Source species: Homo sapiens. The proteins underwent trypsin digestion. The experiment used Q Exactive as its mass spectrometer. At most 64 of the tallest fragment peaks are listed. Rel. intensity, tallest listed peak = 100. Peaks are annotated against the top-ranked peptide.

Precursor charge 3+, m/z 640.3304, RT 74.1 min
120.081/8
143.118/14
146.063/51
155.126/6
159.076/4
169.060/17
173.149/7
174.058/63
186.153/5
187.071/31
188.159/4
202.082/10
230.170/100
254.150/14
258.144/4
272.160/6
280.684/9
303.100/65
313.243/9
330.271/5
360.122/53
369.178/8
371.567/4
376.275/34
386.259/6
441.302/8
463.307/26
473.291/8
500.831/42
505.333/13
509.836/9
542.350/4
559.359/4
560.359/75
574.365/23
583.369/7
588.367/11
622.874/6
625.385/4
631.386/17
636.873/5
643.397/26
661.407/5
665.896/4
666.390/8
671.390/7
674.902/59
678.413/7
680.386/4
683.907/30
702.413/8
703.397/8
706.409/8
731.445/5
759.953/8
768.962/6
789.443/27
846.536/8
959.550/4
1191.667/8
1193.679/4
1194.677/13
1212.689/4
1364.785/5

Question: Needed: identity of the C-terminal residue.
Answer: Lysine, written K.

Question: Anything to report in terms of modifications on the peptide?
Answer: Yes - acetylation on the N-terminus, a TMT 6/10/11-plex tag on K8, phosphorylation on T9 and a TMT 6/10/11-plex tag on K12.

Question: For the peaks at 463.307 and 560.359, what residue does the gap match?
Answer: The difference is 97.052, which corresponds to proline (P), residue mass 97.053.

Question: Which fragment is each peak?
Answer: 376.275 -> y1 +K(tmt), 463.307 -> y2 +S, 560.359 -> y3 +P, 280.684 -> y3(2+), 174.058 -> b1 +(ac)-M, 303.100 -> b2 +E, 360.122 -> b3 +G, 542.350 -> y3-H2O, 643.397 -> y4-H3PO4, 500.831 -> y5-H3PO4(2+), 574.365 -> y6-H3PO4(2+), 631.386 -> y7-H3PO4(2+), 674.902 -> y8-H3PO4(2+), 731.445 -> y9-H3PO4(2+), 759.953 -> y10-H3PO4(2+), 146.063 -> a1, 159.076 -> int. EG-CO, 169.060 -> int. EG-H2O, 187.071 -> int. EG, 202.082 -> int. SN, 258.144 -> int. GIS, 505.333 -> int. FK(tmt), 706.409 -> int. SNFK(tmt), 120.081 -> Imm-F, 230.170 -> cleaved tag

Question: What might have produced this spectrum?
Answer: (ac)-MEGISNFK(tmt)T(ph)PSK(tmt)
Conf.: 0.95

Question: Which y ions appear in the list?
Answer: y1, y2 and y3.

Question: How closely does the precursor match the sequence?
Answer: m/z calculated: 640.3298. Resulting error: +0.9 ppm.

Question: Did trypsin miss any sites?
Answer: Yes, 1: after K8.

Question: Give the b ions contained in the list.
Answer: b1, b2 and b3.